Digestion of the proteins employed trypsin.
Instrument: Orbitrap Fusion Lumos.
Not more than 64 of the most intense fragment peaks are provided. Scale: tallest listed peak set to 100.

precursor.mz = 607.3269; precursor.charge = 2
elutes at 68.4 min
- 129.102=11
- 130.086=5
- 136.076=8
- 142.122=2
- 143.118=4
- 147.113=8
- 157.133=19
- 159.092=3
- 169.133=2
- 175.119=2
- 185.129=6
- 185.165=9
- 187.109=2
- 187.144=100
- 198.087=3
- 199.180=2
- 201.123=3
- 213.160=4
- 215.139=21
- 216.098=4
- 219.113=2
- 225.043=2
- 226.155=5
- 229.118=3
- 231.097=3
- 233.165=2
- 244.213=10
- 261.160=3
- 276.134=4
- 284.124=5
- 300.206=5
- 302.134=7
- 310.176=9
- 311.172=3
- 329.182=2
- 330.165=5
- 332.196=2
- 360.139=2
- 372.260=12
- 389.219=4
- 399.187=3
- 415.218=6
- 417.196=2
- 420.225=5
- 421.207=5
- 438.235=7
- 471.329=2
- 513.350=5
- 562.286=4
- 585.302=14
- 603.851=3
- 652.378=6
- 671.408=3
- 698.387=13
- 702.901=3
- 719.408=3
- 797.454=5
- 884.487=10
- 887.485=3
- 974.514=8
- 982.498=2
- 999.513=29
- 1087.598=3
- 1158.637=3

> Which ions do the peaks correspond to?
147.113: y1 +K; 310.176: y2 +Y; 438.235: y3 +Q; 585.302: y4 +F; 698.387: y5 +L; 797.454: y6 +V; 884.487: y7 +S; 999.513: y8 +D; 215.139: b2 +TL; 330.165: b3 +D; 417.196: b4 +S; 129.102: y1-H2O; 130.086: y1-NH3; 420.225: y3-H2O; 421.207: y3-NH3; 399.187: b4-H2O; 187.144: a2; 185.165: VL-CO internal; 187.109: SV internal; 201.123: LD-CO internal; 213.160: VL internal; 229.118: LD internal; 233.165: LF-CO internal; 261.160: LF internal; 276.134: FQ internal; 284.124: DSV-H2O internal; 302.134: DSV internal; 389.219: LFQ internal; 415.218: LDSV internal; 136.076: imm. Y

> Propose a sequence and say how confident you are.
TLDSVLFQYK, firm
Likely interfering peptide: ALNTLFALSSEAEVPKK (3+), giving 185.129: b2; 372.260: y3; 471.329: y4; 671.408: y6; 887.485: y8; 974.514: y9; 1087.598: y10; 1158.637: y11